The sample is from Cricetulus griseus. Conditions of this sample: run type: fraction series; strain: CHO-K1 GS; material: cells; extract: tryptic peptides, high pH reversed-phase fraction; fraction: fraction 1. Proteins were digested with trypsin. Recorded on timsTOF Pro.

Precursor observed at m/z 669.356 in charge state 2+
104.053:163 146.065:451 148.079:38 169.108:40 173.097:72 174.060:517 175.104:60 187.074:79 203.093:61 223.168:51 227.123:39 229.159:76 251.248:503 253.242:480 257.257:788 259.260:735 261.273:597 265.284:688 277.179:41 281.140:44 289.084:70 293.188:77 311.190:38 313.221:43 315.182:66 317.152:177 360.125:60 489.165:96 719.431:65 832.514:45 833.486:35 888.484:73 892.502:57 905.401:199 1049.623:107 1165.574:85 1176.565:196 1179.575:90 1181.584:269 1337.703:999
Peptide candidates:
* (ac)-MDAELERK(tmtpro) (0.98)
Modified residues: acetylation on the N-terminus and a TMTpro tag on K8
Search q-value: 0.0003
Protein: Biliverdin reductase A (Blvra, A0A8C2QCP6)
Residues the ladder does not order: L5-K8
Interpreted peaks:
p 1337.703
b(1) 174.060
a(1) 146.065
Imm-M 104.053
y(6) 1049.623
b(4) 489.165
b(2) 289.084
y(3)-NH3 719.431
b(3) 360.125
y(4)-NH3 832.514